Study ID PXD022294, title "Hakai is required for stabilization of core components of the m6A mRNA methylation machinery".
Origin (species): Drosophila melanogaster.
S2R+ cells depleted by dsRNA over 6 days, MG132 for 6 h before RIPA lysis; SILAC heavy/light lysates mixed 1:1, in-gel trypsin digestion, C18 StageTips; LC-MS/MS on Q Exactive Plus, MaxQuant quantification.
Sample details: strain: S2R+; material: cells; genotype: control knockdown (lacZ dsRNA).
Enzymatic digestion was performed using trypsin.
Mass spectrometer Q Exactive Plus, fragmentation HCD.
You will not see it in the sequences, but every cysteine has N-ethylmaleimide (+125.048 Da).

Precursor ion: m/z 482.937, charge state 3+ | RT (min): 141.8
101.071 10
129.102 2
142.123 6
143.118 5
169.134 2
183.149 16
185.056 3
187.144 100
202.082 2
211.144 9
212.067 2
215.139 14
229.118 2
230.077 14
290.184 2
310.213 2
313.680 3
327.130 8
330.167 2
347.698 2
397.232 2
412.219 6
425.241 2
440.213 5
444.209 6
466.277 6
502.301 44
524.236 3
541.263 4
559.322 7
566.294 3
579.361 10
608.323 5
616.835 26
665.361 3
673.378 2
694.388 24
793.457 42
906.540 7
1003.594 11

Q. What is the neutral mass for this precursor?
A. The neutral mass is 1445.789 Da, from (m/z − 1.00728) × 3.

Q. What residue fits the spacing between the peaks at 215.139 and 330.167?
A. The step is 115.028; aspartate (D) has residue mass 115.027 and matches it.

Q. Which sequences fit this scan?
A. TIDNPIVDLYRK
Probability: 0.99

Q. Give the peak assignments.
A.
- 466.277: y3 +YRK
- 579.361: y4 +L
- 290.184: y4++
- 694.388: y5 +D
- 347.698: y5++
- 793.457: y6 +V
- 397.232: y6++
- 906.540: y7 +I
- 1003.594: y8 +P
- 502.301: y8++
- 559.322: y9++ +N
- 616.835: y10++ +D
- 673.378: y11++ +I
- 215.139: b2 +TI
- 330.167: b3 +D
- 444.209: b4 +N
- 541.263: b5 +P
- 129.102: y1-H2O
- 608.323: y10-NH3++
- 524.236: b5-NH3
- 187.144: a2
- 183.149: int(PI-CO)
- 202.082: int(DN-CO)
- 211.144: int(PI)
- 229.118: int(ID)
- 230.077: int(DN)
- 310.213: int(PIV)
- 327.130: int(DNP)
- 425.241: int(PIVD)
- 440.213: int(IDNP)

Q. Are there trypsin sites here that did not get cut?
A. No cut occurred after R11, so the count is 1.

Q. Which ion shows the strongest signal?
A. m/z 187.144 is assigned as a2, that is, the first 2 residues (TI), charge 1+, minus CO.

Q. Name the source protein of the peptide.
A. Hypoxia up-regulated protein 1 (Grp170, O46067), residues 94 to 105 (not unique: other genes encoding it, 1).

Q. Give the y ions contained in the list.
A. y3, y4, y5, y6, y7, y8, y9, y10 and y11.